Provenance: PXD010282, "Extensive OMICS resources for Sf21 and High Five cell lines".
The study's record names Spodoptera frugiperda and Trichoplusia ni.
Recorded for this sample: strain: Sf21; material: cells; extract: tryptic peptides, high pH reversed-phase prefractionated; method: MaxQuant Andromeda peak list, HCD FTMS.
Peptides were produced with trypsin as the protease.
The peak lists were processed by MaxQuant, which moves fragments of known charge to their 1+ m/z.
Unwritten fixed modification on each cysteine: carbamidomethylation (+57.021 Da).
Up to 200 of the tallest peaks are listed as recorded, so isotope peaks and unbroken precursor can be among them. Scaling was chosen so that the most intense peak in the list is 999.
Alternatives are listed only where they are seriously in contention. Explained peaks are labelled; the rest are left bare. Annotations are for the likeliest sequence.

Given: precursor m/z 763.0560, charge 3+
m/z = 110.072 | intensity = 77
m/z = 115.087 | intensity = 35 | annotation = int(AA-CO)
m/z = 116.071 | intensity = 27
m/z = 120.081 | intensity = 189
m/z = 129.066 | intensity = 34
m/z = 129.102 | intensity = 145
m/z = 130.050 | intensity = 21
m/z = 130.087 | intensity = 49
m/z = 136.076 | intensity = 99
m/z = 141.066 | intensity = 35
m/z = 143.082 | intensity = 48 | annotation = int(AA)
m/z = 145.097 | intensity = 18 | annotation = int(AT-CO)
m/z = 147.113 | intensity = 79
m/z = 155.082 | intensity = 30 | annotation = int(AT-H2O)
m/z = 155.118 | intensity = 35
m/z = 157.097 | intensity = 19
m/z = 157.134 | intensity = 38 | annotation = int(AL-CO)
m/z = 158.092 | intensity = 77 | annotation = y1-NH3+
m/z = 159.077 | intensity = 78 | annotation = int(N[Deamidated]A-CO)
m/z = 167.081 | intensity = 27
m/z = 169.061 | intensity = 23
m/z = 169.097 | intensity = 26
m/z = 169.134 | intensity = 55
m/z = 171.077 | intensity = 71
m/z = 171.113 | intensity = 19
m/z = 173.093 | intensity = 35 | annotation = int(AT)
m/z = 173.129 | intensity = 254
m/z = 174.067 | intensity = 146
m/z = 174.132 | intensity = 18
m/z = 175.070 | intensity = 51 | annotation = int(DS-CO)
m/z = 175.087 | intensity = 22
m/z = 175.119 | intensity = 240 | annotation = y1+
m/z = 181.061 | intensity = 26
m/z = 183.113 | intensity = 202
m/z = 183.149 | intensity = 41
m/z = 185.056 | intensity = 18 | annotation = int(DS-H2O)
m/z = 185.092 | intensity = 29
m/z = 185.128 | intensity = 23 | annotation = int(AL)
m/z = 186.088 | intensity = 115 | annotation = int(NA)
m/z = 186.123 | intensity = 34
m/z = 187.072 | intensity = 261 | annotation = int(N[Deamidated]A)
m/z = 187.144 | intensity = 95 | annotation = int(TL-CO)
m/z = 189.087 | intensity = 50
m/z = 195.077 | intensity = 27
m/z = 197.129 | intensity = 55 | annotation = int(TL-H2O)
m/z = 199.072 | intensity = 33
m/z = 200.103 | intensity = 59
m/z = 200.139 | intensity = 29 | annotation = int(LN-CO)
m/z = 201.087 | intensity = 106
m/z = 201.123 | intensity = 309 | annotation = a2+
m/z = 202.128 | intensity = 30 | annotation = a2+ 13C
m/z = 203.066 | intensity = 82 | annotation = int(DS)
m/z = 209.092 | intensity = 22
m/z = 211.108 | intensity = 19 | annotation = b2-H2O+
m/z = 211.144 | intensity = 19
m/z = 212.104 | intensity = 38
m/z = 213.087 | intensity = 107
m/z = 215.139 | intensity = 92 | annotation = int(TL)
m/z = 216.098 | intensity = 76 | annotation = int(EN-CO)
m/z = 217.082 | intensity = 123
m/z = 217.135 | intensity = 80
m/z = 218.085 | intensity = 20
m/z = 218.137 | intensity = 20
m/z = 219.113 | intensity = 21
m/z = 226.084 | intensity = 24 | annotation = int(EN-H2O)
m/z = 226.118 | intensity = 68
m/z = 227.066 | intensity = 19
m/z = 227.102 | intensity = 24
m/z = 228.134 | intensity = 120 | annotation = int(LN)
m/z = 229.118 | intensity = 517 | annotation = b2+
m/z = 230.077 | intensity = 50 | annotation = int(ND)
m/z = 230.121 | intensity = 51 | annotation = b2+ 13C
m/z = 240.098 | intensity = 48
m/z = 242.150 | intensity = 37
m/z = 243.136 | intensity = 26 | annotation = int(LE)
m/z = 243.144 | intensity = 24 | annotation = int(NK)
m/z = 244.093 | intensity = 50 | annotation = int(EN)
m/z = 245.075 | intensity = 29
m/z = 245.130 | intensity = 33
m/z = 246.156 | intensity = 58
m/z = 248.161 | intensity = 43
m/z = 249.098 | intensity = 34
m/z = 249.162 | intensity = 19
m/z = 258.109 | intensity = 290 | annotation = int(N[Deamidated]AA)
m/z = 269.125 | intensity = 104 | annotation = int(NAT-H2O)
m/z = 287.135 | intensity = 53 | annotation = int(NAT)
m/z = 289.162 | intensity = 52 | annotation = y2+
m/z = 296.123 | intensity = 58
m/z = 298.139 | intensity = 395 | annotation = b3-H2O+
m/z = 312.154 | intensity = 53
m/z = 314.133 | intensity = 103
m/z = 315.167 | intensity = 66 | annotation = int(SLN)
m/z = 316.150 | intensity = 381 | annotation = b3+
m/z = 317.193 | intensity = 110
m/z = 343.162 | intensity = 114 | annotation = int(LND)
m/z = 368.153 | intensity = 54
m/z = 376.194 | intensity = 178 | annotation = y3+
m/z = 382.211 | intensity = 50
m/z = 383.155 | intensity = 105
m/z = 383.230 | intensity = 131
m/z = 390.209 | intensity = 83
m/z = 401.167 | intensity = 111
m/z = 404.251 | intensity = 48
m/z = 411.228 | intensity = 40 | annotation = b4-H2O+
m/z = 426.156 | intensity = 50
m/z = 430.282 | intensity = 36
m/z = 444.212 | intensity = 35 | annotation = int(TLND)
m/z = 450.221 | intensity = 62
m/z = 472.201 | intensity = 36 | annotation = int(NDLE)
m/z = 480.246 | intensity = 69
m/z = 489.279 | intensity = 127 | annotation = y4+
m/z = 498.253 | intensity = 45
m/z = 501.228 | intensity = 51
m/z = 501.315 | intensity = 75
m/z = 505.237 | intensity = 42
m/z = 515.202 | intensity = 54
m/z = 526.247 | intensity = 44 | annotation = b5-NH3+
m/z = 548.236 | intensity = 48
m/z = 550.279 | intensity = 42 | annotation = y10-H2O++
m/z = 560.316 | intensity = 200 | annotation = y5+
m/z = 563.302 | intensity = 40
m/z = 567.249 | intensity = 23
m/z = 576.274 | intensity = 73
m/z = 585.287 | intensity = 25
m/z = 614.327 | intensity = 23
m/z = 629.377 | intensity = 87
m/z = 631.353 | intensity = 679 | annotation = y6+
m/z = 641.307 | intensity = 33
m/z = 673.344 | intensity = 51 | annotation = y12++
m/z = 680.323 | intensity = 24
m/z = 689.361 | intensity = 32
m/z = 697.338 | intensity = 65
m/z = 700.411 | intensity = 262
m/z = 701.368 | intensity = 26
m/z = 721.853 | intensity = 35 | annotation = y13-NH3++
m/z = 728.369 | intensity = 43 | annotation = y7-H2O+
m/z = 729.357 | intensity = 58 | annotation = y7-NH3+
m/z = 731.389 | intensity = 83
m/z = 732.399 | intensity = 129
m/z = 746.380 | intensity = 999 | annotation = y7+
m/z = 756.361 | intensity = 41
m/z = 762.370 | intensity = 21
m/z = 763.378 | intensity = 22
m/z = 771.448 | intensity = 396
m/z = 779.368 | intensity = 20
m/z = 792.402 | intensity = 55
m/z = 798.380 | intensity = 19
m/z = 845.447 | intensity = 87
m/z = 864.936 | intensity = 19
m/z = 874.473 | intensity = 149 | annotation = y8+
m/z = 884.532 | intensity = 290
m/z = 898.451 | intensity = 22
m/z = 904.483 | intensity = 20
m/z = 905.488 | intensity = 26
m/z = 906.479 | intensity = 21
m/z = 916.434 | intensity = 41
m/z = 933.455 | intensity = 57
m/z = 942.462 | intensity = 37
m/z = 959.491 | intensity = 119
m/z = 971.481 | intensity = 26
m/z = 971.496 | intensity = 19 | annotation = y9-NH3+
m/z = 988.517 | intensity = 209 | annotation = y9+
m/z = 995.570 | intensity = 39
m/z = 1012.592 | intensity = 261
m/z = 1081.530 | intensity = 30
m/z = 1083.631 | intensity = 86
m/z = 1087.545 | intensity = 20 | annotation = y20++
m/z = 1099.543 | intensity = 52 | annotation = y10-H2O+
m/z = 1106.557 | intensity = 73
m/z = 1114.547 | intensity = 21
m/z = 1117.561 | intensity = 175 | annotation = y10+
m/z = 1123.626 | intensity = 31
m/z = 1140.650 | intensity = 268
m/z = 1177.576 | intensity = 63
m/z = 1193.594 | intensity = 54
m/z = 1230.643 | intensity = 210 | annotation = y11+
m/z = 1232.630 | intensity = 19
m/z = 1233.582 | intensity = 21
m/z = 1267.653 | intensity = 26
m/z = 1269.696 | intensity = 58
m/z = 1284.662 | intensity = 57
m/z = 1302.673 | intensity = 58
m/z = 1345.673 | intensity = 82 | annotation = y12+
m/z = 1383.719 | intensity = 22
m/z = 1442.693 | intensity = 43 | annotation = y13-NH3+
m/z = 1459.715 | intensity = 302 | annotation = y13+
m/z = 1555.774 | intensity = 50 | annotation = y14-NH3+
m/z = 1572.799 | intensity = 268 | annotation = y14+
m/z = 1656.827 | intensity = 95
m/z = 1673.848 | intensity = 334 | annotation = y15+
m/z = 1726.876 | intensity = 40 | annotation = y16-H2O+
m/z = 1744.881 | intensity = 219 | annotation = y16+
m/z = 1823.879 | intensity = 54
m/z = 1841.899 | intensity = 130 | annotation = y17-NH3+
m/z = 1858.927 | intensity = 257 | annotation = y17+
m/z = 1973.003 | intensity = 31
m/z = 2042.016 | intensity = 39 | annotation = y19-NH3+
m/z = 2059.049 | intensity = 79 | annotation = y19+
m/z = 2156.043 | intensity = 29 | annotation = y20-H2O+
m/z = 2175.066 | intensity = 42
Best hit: IDSLNATLNDLENKN[Deamidated]AALSNR (prob. 0.99)
Molecular formula: C94H159N29O37
Monoisotopic mass: 2286.1452 Da
Precursor error: +0.4 ppm
Bonds covered: 20 of 20